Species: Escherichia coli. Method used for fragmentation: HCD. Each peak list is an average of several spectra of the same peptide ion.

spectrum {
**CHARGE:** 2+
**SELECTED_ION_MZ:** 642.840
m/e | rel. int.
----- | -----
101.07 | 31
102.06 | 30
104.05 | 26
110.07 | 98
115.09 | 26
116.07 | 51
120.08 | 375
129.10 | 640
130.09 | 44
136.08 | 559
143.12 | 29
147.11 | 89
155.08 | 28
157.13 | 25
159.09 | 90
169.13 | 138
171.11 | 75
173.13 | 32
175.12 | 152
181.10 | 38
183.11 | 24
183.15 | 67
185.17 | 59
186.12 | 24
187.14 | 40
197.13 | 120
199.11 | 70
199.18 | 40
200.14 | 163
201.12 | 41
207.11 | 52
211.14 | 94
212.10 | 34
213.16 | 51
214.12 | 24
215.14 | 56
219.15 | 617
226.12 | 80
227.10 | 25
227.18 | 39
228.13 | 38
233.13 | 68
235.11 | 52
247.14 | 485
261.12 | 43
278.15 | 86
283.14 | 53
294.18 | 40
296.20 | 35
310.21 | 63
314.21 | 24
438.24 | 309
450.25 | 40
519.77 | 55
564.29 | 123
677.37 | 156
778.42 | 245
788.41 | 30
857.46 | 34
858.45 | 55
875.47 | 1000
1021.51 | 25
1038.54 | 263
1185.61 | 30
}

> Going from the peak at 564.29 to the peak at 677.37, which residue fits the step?
They sit 113.08 apart, and that matches leucine or isoleucine (L/I) (residue mass 113.08).

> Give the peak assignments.
imm Q (101.07); imm F (120.08); imm Y (136.08); int(PT-CO) (171.11); y(1)+ (175.12); int(PT-H2O) (181.10); int(TL-CO) (187.14); int(TL-H2O) (197.13); int(PT) (199.11); int(LN-CO) (200.14); int(TL) (215.14); a(2)+ (219.15); int(LN) (228.13); int(YP-CO) (233.13); b(2)+ (247.14); int(YP) (261.12); y(7)++ (438.24); y(3)+ (450.25); y(8)++ (519.77); y(4)+ (564.29); y(5)+ (677.37); y(6)+ (778.42); y(7)-H2O+ (857.46); y(7)-NH3+ (858.45); y(7)+ (875.47); y(8)-NH3+ (1021.51); y(8)+ (1038.54); y(9)+ (1185.61)

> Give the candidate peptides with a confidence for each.
VFYPTLNFQR [near certain]

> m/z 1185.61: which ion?
Ion: y(9)+. m/z: 1185.61. Corresponds to the last 9 residues (FYPTLNFQR), charge 1+.